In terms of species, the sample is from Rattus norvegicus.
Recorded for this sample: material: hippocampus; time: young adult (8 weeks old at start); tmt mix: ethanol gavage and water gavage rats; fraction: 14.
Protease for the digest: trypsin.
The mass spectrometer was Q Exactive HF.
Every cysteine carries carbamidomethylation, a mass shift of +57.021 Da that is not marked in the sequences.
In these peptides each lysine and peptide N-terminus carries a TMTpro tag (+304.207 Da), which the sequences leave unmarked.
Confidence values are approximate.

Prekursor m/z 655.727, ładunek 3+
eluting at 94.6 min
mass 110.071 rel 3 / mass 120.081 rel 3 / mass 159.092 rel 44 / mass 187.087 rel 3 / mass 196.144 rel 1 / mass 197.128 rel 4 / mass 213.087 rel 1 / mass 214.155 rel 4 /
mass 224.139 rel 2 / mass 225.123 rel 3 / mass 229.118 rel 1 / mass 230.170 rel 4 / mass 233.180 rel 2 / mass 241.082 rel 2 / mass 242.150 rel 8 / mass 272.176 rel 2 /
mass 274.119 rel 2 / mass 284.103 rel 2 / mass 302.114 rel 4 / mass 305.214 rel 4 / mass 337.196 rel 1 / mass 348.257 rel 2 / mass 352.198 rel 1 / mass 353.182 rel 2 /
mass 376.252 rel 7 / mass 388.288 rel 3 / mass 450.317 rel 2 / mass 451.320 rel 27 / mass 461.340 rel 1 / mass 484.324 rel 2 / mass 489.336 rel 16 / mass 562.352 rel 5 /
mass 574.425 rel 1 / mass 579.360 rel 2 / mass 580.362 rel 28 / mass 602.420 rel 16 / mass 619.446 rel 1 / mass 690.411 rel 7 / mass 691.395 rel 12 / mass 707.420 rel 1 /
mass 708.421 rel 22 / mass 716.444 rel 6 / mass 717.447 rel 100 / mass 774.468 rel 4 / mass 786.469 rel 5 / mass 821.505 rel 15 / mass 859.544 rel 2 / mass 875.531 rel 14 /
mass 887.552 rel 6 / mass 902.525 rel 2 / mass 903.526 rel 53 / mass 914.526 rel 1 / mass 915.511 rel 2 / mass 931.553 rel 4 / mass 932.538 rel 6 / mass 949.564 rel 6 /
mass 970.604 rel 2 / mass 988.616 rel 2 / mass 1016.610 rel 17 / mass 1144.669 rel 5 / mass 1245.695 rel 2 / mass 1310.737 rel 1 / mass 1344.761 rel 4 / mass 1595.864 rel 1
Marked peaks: {"y1 +K": 451.320, "y2 +E": 580.362, "y3 +Q": 708.421, "y4 +L": 821.505, "y5 +Q": 949.564, "b1 +A": 376.252, "b2 +L": 489.336, "b3 +I": 602.420, "b4 +D": 717.447, "b5 +W": 903.526, "b6 +I": 1016.610, "b7 +Q": 1144.669, "y2-H2O": 562.352, "y3-H2O": 690.411, "y3-NH3": 691.395, "y5-H2O": 931.553, "y5-NH3": 932.538, "a1": 348.257, "a2": 461.340, "a3": 574.425, "a5": 875.531, "a6": 988.616, "int IQ-CO": 214.155, "int ID": 229.118, "int IQ": 242.150, "int DW-CO": 274.119, "int DW": 302.114, "immonium W": 159.092, "tag ion": 305.214}
Assignment: ALIDWIQLQEK
Match probability: 99%
Chemical formula: C79[13C]14H151N17[15N]4O24
Calculated mass: 1964.1592 Da
Cleavages seen: 10 of 10
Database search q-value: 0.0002
Protein: S-phase cyclin A-associated protein in the ER (Scaper, A0ABK0M1U7)
Protein positions: 141-151
Species: Rattus norvegicus
Observed mass: 1964.159 Da
Order taken from the database: none